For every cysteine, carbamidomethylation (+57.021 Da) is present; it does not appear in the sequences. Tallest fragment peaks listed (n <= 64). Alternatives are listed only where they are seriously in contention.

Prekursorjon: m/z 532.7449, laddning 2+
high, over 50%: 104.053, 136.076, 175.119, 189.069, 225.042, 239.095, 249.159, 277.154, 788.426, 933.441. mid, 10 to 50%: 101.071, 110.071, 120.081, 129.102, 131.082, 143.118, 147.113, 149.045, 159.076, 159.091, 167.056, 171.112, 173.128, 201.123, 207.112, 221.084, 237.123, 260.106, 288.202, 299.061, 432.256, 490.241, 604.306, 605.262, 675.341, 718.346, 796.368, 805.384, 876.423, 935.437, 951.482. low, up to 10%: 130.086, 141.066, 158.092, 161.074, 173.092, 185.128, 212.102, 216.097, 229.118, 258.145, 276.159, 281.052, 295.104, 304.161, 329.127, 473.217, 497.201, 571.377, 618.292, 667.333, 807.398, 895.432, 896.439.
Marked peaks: 933.441: y8 | 104.053: immonium M | 175.119: y1 | 189.069: b2 | 805.384: y6 | 490.241: y3 | 605.262: y4 | 876.423: y7 | 260.106: b3 | 718.346: y5 | 159.091: immonium W | 158.092: y1-17 | 161.074: a2 | 329.127: b4-18 | 216.097: GAS internal | 304.161: y2 | 473.217: y3-17
Match: MGASIDWER, probability 99%
Explained intensity: 34%
Bond coverage: 8 of 8

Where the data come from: Proteins were digested with trypsin. Instrument and fragmentation method: Q Exactive HF, HCD.